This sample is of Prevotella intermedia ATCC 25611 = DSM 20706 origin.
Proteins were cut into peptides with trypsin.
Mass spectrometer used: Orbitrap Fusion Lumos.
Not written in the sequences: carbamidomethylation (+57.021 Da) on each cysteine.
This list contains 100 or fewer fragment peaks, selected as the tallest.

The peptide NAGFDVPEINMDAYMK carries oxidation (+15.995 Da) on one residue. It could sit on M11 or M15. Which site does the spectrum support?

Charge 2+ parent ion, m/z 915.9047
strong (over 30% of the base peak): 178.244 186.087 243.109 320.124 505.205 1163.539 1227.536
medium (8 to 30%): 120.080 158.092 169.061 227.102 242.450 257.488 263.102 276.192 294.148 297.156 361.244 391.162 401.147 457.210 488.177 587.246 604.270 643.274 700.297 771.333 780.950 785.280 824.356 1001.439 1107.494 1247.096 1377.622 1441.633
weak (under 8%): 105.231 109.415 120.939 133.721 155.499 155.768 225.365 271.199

The modified site is M15, giving NAGFDVPEINMDAYM[+15.9949]K. The ions y2 at 294.148, y3 at 457.210 and y5 at 643.274 fit M15 and not M11.

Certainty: very strong
Peak annotations:
294.148,y2
457.210,y3
643.274,y5
1001.439,y8
1227.536,y10
1441.633,y12
186.087,b2
243.109,b3
505.205,b5
604.270,b6
824.356,y7-CH4SO
1163.539,y10-CH4SO
169.061,b2-NH3
488.177,b5-NH3
587.246,b6-NH3
158.092,a2
227.102,int(PE)
263.102,int(FD)
320.124,int(GFD)
391.162,int(AGFD)
700.297,int(PEINMD)
120.080,Imm-F